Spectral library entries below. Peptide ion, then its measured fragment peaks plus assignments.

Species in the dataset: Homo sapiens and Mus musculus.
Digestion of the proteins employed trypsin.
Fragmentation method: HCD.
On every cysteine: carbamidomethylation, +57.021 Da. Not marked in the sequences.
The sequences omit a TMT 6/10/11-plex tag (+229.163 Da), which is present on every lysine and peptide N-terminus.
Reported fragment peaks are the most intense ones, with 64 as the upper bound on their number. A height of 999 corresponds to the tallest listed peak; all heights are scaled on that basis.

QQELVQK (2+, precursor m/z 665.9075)
[173.149] 78
[175.119] 28
[175.156] 34
[176.159] 75
[186.153] 42
[188.159] 82
[216.044] 26
[230.170] 999 [tag ion]
[247.197] 48
[248.180] 38
[289.206] 28
[317.203] 61
[330.194] 24
[330.234] 138 [a1]
[333.216] 65
[358.229] 313 [b1]
[361.211] 102
[371.194] 36 [internal QEL]
[375.259] 35
[376.276] 312 [y1]
[418.250] 45
[446.245] 85
[446.309] 26
[457.298] 53
[458.293] 57 [a2]
[474.297] 82
[486.288] 123 [b2]
[487.303] 47 [y6²⁺]
[504.334] 265 [y2]
[516.298] 37
[561.326] 36
[586.338] 50
[587.337] 94 [a3]
[603.401] 124 [y3]
[614.372] 25
[615.332] 265 [b3]
[617.426] 24
[642.368] 32
[645.347] 49
[657.395] 134 [precursor-NH3²⁺]
[687.459] 57
[690.434] 38
[700.419] 55 [a4]
[714.400] 71
[716.489] 86 [y4]
[728.416] 222 [b4]
[729.411] 87
[745.455] 27
[827.485] 176 [b5]
[845.529] 62 [y5]
[874.518] 41
[886.562] 77
[955.545] 99 [b6]
[973.582] 135 [y6]
[974.567] 53
[1084.625] 41
[1101.641] 69
[1102.630] 36
[1155.657] 30
[1156.660] 55
[1159.676] 41
[1172.683] 118
[1173.681] 282
[1176.690] 212
How sure: confident, 98%